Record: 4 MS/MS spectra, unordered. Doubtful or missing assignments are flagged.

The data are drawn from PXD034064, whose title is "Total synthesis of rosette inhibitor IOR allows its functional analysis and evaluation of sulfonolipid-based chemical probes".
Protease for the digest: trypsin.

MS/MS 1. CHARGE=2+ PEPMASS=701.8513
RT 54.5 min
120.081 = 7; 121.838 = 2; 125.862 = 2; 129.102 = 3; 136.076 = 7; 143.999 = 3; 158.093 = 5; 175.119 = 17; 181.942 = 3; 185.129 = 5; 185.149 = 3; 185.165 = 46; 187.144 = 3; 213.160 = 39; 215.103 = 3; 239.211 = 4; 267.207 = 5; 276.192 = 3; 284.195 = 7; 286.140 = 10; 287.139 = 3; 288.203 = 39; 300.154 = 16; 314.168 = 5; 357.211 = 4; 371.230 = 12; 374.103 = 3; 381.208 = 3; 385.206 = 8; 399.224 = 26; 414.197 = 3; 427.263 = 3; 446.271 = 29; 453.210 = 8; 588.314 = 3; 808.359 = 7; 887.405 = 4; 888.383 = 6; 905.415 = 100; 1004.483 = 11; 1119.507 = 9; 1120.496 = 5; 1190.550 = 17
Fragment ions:
* 175.119 = y1
* 288.203 = y2
* 446.271 = y4
* 808.359 = y8
* 905.415 = y9
* 453.210 = y9^2+
* 1004.483 = y10
* 1119.507 = y11
* 1190.550 = y12
* 213.160 = b2
* 284.195 = b3
* 399.224 = b4
* 158.093 = y1-17
* 887.405 = y9-18
* 888.383 = y9-17
* 185.165 = a2
* 371.230 = a4
* 185.129 = LA internal
* 215.103 = DV internal
* 286.140 = ADV internal
* 300.154 = LAD internal
Best hit: VLADVPCSGDGTLR
Probability: 90%
Also possible: nothing close
Species: Salpingoeca rosetta

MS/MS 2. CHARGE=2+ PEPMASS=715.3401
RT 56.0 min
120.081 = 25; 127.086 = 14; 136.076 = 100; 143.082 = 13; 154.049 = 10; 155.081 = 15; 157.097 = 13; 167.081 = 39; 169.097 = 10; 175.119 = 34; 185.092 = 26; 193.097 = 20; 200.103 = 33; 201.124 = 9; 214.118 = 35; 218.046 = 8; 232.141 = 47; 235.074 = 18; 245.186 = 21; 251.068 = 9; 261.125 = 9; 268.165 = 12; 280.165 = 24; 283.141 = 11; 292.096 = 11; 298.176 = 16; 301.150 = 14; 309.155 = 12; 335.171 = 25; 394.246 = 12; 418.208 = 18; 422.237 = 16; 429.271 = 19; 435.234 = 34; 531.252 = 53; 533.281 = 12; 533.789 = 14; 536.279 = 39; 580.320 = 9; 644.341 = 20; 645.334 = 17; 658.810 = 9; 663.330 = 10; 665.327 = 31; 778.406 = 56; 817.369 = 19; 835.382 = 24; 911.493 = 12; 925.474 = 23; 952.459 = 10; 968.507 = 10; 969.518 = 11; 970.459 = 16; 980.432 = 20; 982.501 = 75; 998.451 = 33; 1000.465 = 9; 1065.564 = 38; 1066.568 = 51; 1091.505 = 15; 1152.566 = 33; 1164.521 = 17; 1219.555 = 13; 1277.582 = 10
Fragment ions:
* 175.119 = y1
* 435.234 = y3
* 536.279 = y4
* 665.327 = y5
* 778.406 = y6
* 925.474 = y7
* 982.501 = y8
* 214.118 = b2
* 301.150 = b3
* 418.208 = y3-17
* 1152.566 = y10-64
* 283.141 = b3-18
* 292.096 = SM[+15.9949]G internal
* 120.081 = F immonium
* 136.076 = Y immonium
Best hit: VNSM[+15.9949]GFLETPYR
Probability: 98%
Also possible: nothing close
Chemical formula: C63H96N16O20S | Monoisotopic mass: 1428.6708 Da | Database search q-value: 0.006

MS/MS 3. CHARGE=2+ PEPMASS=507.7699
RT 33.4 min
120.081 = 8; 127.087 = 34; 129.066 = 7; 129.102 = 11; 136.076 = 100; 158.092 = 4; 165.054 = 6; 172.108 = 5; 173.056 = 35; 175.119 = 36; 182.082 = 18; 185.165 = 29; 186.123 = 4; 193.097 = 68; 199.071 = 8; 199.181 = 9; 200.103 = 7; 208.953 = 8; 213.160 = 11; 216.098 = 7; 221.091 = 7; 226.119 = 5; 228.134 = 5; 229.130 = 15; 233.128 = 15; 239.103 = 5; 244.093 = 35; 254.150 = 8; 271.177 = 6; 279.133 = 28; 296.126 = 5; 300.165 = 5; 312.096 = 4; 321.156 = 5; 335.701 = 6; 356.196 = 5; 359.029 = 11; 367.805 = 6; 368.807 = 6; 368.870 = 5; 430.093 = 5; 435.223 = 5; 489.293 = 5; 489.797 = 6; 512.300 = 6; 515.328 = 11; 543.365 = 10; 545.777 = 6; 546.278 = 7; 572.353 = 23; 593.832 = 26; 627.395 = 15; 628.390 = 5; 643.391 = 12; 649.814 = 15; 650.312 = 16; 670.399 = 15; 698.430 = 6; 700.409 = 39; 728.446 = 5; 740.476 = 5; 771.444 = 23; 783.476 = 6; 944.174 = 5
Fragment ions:
* 175.119 = y1
* 515.328 = y5
* 572.353 = y6
* 643.391 = y7
* 700.409 = y8
* 771.444 = y9
* 173.056 = b2
* 244.093 = b3
* 158.092 = y1-17
* 271.177 = y2-17
* 216.098 = a3
* 200.103 = GAA internal
* 228.134 = AGV internal
Best hit: DGAAGAGAGVIR
Probability: 99%
Also possible: nothing close
Chemical formula: C41H71N15O15 | Monoisotopic mass: 1013.5254 Da | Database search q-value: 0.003 | Species: Salpingoeca rosetta

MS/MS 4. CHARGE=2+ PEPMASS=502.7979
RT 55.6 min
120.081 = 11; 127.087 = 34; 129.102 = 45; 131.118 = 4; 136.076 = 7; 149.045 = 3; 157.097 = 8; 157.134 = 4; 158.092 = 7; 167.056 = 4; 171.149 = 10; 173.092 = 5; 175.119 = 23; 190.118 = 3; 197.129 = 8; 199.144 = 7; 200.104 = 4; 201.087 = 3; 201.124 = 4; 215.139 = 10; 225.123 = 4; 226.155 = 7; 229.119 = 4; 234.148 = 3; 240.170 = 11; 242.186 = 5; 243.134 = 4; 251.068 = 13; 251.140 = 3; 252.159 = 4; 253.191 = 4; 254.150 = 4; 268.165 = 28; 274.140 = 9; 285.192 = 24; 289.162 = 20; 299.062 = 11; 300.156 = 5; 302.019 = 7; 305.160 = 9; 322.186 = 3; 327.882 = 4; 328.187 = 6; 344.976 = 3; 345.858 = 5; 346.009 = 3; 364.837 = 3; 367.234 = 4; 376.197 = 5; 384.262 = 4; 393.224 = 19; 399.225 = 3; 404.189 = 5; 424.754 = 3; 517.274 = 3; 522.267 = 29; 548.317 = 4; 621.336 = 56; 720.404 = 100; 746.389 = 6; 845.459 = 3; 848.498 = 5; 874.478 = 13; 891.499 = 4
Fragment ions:
* 175.119 = y1
* 322.186 = y2
* 393.224 = y3
* 621.336 = y5
* 720.404 = y6
* 848.498 = y7
* 424.754 = y7^2+
* 157.097 = b2
* 285.192 = b3
* 384.262 = b4
* 158.092 = y1-17
* 305.160 = y2-17
* 376.197 = y3-17
* 268.165 = b3-17
* 367.234 = b4-17
* 240.170 = b5-18^2+
* 129.102 = a2
* 201.124 = ID-28 internal
* 229.119 = ID internal
* 300.156 = IDA internal
* 328.187 = VID internal
* 399.225 = VIDA internal
* 120.081 = F immonium
Best hit: GVKVIDAFR
Probability: 70%
Also possible: nothing close